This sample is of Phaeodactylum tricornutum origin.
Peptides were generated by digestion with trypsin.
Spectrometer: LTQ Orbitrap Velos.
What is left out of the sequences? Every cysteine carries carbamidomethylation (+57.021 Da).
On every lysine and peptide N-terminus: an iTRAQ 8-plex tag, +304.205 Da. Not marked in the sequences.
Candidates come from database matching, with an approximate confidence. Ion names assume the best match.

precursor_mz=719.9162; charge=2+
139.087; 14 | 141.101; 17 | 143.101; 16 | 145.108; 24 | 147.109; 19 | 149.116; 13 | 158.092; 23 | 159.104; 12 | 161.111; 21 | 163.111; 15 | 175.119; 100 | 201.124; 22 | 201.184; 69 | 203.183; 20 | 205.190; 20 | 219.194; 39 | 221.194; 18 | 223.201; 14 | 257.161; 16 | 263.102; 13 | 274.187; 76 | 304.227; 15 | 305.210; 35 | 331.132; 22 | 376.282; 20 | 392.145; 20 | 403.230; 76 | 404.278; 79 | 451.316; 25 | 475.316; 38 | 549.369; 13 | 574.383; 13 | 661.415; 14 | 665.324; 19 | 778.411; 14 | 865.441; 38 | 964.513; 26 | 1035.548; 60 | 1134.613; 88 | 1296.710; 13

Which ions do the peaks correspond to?
y1 +R = 175.12, y2 +V = 274.19, y3 +E = 403.23, y5 +FD = 665.32, y6 +I = 778.41, y7 +S = 865.44, y8 +V = 964.51, y9 +A = 1035.55, b1 +V = 404.28, b2 +A = 475.32, b3 +V = 574.38, b4 +S = 661.42, y1-NH3 = 158.09, y2-NH3 = 257.16, a1 = 376.28, internal SI = 201.12, internal FD = 263.10, internal FDE = 392.15, tag ion = 305.21

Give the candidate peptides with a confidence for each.
VAVSIFDEVR
Posterior probability: 0.99

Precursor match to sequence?
A theoretical m/z of 719.9140 puts the error at +3.1 ppm.

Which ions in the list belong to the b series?
b1, b2, b3 and b4.